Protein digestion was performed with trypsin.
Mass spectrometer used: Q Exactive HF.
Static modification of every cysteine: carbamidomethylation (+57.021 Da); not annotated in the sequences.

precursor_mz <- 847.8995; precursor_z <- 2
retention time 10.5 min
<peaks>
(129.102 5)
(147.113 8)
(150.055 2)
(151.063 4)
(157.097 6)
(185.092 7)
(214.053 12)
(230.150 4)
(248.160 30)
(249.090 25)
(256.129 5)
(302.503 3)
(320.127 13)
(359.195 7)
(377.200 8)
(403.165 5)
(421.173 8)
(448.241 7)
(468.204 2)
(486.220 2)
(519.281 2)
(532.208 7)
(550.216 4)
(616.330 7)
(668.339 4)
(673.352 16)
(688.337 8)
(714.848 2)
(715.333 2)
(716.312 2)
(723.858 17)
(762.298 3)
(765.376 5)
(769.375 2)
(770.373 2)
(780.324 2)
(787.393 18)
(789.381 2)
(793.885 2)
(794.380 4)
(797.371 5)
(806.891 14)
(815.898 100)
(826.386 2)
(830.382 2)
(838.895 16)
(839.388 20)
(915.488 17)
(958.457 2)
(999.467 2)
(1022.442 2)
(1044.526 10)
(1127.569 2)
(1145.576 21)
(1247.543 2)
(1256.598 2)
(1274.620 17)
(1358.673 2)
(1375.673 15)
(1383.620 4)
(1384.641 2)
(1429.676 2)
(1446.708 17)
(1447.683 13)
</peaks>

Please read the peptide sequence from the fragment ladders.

The precursor's neutral mass is 1693.784 Da, given m/z 847.8995 and charge 2+.

y series, read from the C-terminus, starting from water plus a proton (19.018):
y1 147.113: +128.095 = K
y2 248.160: +101.047 = T
y3 377.200: +129.040 = E
y4 448.241: +71.041 = A
y5 519.281: +71.040 = A
y6 616.330: +97.049 = P
y7 673.352: +57.022 = G
y8 787.393: +114.041 = N
y9 915.488: +128.095 = K
y10 1044.526: +129.038 = E
y11 1145.576: +101.050 = T
y12 1274.620: +129.044 = E
y13 1375.673: +101.053 = T
y14 1446.708: +71.035 = A
Remaining mass between the last y ion and MH+: 248.08 = possibly M(+15.99) + T

b ladder, read from the N-terminal end, beginning with a proton (1.007):
b2 249.090: +248.083 = possibly M(+15.99) + T
b3 320.127: +71.037 = A
b4 421.173: +101.046 = T
b5 550.216: +129.043 = E
b(n) 1022.442: +472.226 = an unassigned stretch
b(n) 1247.543: +225.101 = possibly P + Q

Combined: [248.083 Da]ATETEKNGPAAETK. These steps give only the mass of each gap.

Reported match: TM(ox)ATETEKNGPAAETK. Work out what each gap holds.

The gap of 248.083 is TM(ox), calculated 248.083.
The whole peptide comes to 1693.783 Da, against 1693.784 measured.

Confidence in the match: secure, 99%
Ions assigned: 129.102 (y1-H2O); 147.113 (y1); 185.092 (b2-CH4SO); 230.150 (y2-H2O); 248.160 (y2); 249.090 (b2); 256.129 (b3-CH4SO); 320.127 (b3); 359.195 (y3-H2O); 377.200 (y3); 403.165 (b4-H2O); 421.173 (b4); 448.241 (y4); 486.220 (b5-CH4SO); 519.281 (y5); 532.208 (b5-H2O); 550.216 (b5); 616.330 (y6); 673.352 (y7); 688.337 (y13 2+); 714.848 (y14-H2O 2+); 715.333 (y14-NH3 2+); 716.312 (b7-CH4SO); 723.858 (y14 2+); 762.298 (b7-H2O); 765.376 (y15-CH4SO 2+); 769.375 (y8-H2O); 770.373 (y8-NH3); 787.393 (y8); 797.371 (y15 2+); 815.898 (p-CH4SO 2+); 838.895 (p-H2O 2+); 839.388 (p-NH3 2+); 915.488 (y9); 1022.442 (b9); 1044.526 (y10); 1127.569 (y11-H2O); 1145.576 (y11); 1247.543 (b12); 1256.598 (y12-H2O); 1274.620 (y12); 1375.673 (y13); 1429.676 (y14-NH3); 1446.708 (y14)